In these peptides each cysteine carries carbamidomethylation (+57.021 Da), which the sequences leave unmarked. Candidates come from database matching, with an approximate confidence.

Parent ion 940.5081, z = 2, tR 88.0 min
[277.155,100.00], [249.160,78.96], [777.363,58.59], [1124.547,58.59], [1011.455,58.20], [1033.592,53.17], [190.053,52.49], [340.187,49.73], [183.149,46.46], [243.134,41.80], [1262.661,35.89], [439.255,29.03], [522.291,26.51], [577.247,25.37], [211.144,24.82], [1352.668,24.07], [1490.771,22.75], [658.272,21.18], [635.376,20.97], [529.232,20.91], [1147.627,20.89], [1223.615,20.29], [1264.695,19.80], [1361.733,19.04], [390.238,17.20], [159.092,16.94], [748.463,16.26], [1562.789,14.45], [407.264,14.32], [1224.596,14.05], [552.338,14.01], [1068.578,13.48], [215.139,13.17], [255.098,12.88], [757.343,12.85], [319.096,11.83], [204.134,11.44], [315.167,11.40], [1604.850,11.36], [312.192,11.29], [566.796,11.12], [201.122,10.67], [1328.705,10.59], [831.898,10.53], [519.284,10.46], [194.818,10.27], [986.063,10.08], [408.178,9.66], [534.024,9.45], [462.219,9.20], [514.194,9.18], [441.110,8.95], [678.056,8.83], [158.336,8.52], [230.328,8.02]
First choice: YLIEVDNPSTLIDFIK (99%)
Mods: none; Calculated mass: 1878.9979 Da; Bond coverage: 10 of 15; Source protein: PH domain containing protein (EHI_188950, C4M2W2); Location: 89-104; Precursor neutral mass: 1879.002 Da; Order not fixed by the main ion series: Y1-L2, P8-T10, F14-K16
Peak identities: 249.16: a2, 277.16: b2, 390.24: b3, 407.26: y3, 519.28: b4, 522.29: y4, 635.38: y5, 748.46: y6, 1033.59: y9, 1147.63: y10, 1262.66: y11, 1361.73: y12, 1490.77: y13

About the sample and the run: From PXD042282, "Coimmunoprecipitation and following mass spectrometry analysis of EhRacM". In terms of species, the sample is from Entamoeba histolytica HM-1:IMSS. The sample: strain: HM-1:IMSS; material: trophozoites; genotype: HA-EhRacM overexpression; treatment: DSP crosslinking; medium: BIS medium; extract: anti-HA co-immunoprecipitation eluate. Protein digestion was performed with trypsin. Spectra were acquired on Orbitrap Fusion Lumos.